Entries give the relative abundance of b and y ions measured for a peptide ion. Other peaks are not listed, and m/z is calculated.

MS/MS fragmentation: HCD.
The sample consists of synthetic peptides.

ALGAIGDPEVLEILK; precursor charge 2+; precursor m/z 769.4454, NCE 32
147.113; 15 "y1",
185.128; 33 "b2",
242.150; 100 "b3",
260.197; 16 "y2",
313.187; 93 "b4",
373.281; 23 "y3",
426.271; 8 "b5",
470.789; 11 "y8++",
502.324; 9 "y4",
598.320; 6 "b7",
615.408; 13 "y5",
714.476; 4 "y6",
940.571; 82 "y8",
1055.598; 16 "y9",
1112.620; 75 "y10",
1225.704; 24 "y11",
1353.762; 14 "y13"

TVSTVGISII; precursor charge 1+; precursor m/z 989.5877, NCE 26
201.123; 21 "b2",
245.186; 12 "y2",
288.155; 16 "b3",
332.218; 11 "y3",
389.203; 21 "b4",
488.271; 56 "b5",
502.324; 18 "y5",
545.293; 77 "b6",
601.392; 28 "y6",
658.377; 100 "b7",
702.440; 15 "y7",
745.409; 48 "b8",
789.472; 17 "y8",
858.493; 16 "b9"

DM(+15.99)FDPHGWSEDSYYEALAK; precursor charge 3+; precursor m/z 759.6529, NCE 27
147.113; 14 "y1",
218.150; 15 "y2",
263.070; 50 "b2",
331.234; 4 "y3",
402.271; 6 "y4",
410.138; 3 "b3",
429.224; 4 "y7++",
525.165; 9 "b4",
531.314; 17 "y5",
609.730; 3 "b10++",
694.377; 40 "y6",
828.370; 24 "y14++",
857.440; 21 "y7",
876.897; 100 "y15++",
934.410; 11 "y16++",
944.472; 24 "y8",
1007.945; 60 "y17++",
1059.499; 27 "y9",
1188.542; 10 "y10",
1275.574; 17 "y11",
1461.653; 4 "y12",
1518.675; 12 "y13"

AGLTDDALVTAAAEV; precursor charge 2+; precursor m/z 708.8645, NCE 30
118.086; 67 "y1",
242.150; 60 "b3",
247.129; 70 "y2",
318.166; 44 "y3",
343.198; 47 "b4",
644.289; 34 "b7",
757.373; 100 "b8",
856.441; 68 "b9",
957.489; 39 "b10",
1028.526; 47 "b11",
1099.563; 41 "b12"

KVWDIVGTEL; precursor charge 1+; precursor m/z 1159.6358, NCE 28
414.250; 10 "b3",
518.282; 11 "y5",
529.277; 44 "b4",
642.361; 65 "b5",
741.429; 100 "b6",
798.451; 32 "b7",
899.499; 39 "b8",
1028.541; 65 "b9"

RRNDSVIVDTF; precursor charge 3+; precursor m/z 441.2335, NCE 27
166.086; 53 "y1",
267.134; 10 "y2",
271.643; 9 "b4++",
315.159; 2 "b5++",
364.694; 10 "b6++",
421.236; 31 "b7++",
470.770; 15 "b8++",
528.283; 100 "b9++",
542.279; 3 "b4",
578.807; 26 "b10++"

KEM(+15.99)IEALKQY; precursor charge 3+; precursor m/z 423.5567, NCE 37
182.081; 68 "y1",
203.094; 36 "b3++",
258.145; 23 "b2",
310.140; 33 "y2",
405.180; 100 "b3",
438.235; 48 "y3",
480.265; 61 "b8++",
518.264; 77 "b4",
551.319; 12 "y4",
622.356; 15 "y5",
647.307; 14 "b5",
718.344; 7 "b6",
751.398; 5 "y6",
831.428; 4 "b7"

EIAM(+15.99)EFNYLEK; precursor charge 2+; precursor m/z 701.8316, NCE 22
147.113; 17 "y1",
243.134; 17 "b2",
276.155; 21 "y2",
314.171; 10 "b3",
389.239; 16 "y3",
461.206; 7 "b4",
545.250; 30 "y8++",
552.303; 13 "y4",
580.768; 100 "y9++",
590.249; 4 "b5",
637.310; 5 "y10++",
666.346; 24 "y5",
737.317; 2 "b6",
813.414; 37 "y6",
851.360; 2 "b7",
942.457; 58 "y7",
1014.424; 4 "b8",
1089.492; 24 "y8",
1127.508; 3 "b9",
1160.529; 48 "y9",
1256.550; 3 "b10"

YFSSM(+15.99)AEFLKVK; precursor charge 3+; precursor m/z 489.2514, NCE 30
147.113; 30 "y1",
246.181; 26 "y2",
311.139; 24 "b2",
317.718; 3 "y5++",
374.276; 25 "y3",
417.758; 2 "y7++",
487.360; 28 "y4",
491.276; 27 "y8++",
534.792; 35 "y9++",
578.308; 100 "y10++",
632.238; 2 "b5",
634.429; 48 "y5",
651.842; 42 "y11++",
763.471; 29 "y6",
834.508; 49 "y7",
981.544; 11 "y8",
1068.576; 8 "y9",
1155.608; 4 "y10"